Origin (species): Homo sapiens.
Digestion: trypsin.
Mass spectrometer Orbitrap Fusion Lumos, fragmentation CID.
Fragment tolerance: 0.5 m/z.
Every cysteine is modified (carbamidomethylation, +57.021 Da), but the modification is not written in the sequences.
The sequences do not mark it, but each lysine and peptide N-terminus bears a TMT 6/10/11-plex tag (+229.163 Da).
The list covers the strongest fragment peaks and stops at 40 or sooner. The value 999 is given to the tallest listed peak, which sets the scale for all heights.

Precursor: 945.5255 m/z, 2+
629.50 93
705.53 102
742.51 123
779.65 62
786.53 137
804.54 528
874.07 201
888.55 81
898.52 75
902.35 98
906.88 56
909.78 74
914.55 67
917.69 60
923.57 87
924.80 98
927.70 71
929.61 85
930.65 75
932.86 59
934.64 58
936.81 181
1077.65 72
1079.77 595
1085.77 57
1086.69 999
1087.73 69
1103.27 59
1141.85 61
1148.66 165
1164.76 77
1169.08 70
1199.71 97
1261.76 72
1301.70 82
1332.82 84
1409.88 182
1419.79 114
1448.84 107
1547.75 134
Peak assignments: y8+ at 917.69, y9+ at 1077.65, y10+ at 1148.66, y11+ at 1261.76, y12+ at 1332.82, y13+ at 1419.79, y14+ at 1547.75, b4+ at 629.50, b5+ at 742.51, b10+ at 1301.70, b11+ at 1448.84, prec-H2O++ at 936.81
Peptide candidates:
1. IQSAIACTNIFPLGR [0.99]
PTMs: only the fixed ones; Monoisotopic mass: 1889.0396 Da; Intensity explained: 23%; Bonds covered: 9 of 14; Source protein: Bromodomain adjacent to zinc finger domain protein 1A (BAZ1A, Q9NRL2); Species: Homo sapiens